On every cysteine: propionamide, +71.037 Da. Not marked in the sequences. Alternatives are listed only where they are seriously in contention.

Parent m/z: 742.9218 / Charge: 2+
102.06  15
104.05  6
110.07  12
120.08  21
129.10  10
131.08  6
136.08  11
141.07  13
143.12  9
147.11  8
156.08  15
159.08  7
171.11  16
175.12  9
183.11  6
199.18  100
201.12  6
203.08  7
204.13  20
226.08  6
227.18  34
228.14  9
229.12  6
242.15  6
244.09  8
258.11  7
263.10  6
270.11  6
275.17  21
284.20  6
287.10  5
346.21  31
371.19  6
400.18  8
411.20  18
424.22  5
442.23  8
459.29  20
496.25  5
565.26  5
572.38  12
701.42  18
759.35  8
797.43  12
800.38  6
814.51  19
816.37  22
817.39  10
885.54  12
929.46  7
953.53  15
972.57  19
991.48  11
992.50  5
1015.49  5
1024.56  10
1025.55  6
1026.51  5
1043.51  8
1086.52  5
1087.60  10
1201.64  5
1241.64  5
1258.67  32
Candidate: LLGNDSALEIIAAGK (0.99)
Molecular formula: C65H113N17O22
Precursor error: +3.0 ppm
Share of listed intensity explained: 58%
Bonds covered: 13 of 14
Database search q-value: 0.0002
Peak assignments:
102.06  15 E immonium
104.05  6 unassigned
110.07  12 unassigned
120.08  21 unassigned
129.10  10 y1-H2O
131.08  6 SA-CO internal
136.08  11 unassigned
141.07  13 SA-H2O internal
143.12  9 LG-CO internal
147.11  8 y1
156.08  15 unassigned
159.08  7 SA internal
171.11  16 LG internal
175.12  9 unassigned
183.11  6 unassigned
199.18  100 a2
201.12  6 unassigned
203.08  7 unassigned
204.13  20 y2
226.08  6 unassigned
227.18  34 b2
228.14  9 unassigned
229.12  6 unassigned
242.15  6 unassigned
244.09  8 unassigned
258.11  7 unassigned
263.10  6 unassigned
270.11  6 unassigned
275.17  21 y3
284.20  6 b3
287.10  5 GND internal
346.21  31 y4
371.19  6 unassigned
400.18  8 LGND internal
411.20  18 unassigned
424.22  5 unassigned
442.23  8 unassigned
459.29  20 y5
496.25  5 unassigned
565.26  5 unassigned
572.38  12 y6
701.42  18 y7
759.35  8 unassigned
797.43  12 unassigned
800.38  6 unassigned
814.51  19 y8
816.37  22 unassigned
817.39  10 unassigned
885.54  12 y9
929.46  7 unassigned
953.53  15 unassigned
972.57  19 y10
991.48  11 unassigned
992.50  5 unassigned
1015.49  5 unassigned
1024.56  10 unassigned
1025.55  6 unassigned
1026.51  5 unassigned
1043.51  8 unassigned
1086.52  5 unassigned
1087.60  10 y11
1201.64  5 y12
1241.64  5 y13-NH3
1258.67  32 y13

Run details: Cleaved with trypsin. Recorded on Q Exactive.